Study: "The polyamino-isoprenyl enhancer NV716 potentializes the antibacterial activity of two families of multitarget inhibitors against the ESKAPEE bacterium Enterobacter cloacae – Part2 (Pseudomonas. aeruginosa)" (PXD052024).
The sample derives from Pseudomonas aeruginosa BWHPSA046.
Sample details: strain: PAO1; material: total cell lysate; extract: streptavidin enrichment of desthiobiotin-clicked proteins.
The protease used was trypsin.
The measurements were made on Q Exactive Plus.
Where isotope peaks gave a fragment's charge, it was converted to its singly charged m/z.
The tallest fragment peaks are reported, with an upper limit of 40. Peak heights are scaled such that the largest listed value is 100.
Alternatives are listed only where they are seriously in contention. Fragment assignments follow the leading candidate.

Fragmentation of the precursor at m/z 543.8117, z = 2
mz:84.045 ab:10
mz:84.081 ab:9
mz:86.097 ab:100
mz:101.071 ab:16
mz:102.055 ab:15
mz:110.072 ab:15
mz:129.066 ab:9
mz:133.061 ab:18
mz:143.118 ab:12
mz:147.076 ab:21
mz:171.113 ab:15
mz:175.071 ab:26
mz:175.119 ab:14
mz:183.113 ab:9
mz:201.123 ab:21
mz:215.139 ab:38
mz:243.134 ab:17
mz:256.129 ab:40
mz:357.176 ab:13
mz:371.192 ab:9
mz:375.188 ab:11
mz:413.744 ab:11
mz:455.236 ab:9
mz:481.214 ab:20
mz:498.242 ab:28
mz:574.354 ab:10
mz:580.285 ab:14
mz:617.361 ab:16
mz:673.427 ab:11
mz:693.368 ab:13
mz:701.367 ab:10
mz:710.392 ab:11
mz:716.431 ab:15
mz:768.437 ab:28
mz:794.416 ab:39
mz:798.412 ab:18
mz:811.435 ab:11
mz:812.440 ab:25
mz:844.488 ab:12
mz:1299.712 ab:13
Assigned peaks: 84.045 Imm-E-H2O; 84.081 Imm-K-NH3; 86.097 Imm-L/I; 101.071 Imm-Q; 102.055 Imm-E; 215.139 a2; 243.134 b2; 357.176 EQV internal; 371.192 b3; 413.744 y7-H2O++; 617.361 y5; 716.431 y6; 844.488 y7
Possible sequences:
#1 IEQVAEK[+43.0058]VK (20%)
#2 IEQVAEKVK[+43.0058] (20%)
Observed mass: 1085.609 Da